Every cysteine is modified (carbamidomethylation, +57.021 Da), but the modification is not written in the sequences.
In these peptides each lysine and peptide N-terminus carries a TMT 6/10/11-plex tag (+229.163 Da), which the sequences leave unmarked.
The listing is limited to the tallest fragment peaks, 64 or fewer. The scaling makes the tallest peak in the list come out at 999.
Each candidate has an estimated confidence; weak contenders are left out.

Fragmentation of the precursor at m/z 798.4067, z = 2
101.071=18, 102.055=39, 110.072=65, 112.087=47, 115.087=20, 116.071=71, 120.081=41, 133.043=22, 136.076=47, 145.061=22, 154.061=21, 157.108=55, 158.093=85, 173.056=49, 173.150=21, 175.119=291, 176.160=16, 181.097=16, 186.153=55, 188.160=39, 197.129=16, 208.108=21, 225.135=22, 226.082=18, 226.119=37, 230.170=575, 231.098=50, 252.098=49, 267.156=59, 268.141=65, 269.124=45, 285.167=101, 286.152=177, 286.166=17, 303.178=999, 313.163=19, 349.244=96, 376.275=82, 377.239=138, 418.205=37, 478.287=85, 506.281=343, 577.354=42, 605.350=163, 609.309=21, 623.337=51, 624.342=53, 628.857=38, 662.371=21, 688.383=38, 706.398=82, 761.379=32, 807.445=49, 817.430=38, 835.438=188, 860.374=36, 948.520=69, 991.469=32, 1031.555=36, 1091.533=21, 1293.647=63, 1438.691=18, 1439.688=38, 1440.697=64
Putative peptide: FEVTELTEDQR
Assignment confidence: 99%
PTMs: only the fixed ones
Elemental formula: C66[13C]4H111N16[15N]O25
Explained intensity: 76%
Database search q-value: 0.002
From protein: Titin (Ttn, A2ASS6)
Protein's organism: Mus musculus
Observed mass: 1594.799 Da
Residues the ladder does not order: T7-E8
Ions assigned: 101.07: imm(Q), 102.06: imm(E), 112.09: imm(R-17), 120.08: imm(F), 157.11: y(1)-18, 158.09: y(1)-17, 175.12: y(1), 230.17: intact tag, 231.10: int(TE), 285.17: y(2)-18, 286.15: y(2)-17, 303.18: y(2), 349.24: a(1), 377.24: b(1), 418.21: y(3), 478.29: a(2), 506.28: b(2), 577.35: a(3), 605.35: b(3), 688.38: b(4)-18, 706.40: b(4), 761.38: y(6), 807.45: a(5), 817.43: b(5)-18, 835.44: b(5), 948.52: b(6), 991.47: y(8), 1031.56: b(7)-18, 1293.65: b(9)

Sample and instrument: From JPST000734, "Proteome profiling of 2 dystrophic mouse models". Material from Mus musculus was analysed. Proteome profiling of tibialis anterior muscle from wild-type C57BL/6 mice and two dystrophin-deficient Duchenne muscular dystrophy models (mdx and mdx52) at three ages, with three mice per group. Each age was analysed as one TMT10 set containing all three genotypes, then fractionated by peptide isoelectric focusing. Digestion protease: trypsin. Acquisition details: instrument Q Exactive, fragmentation HCD.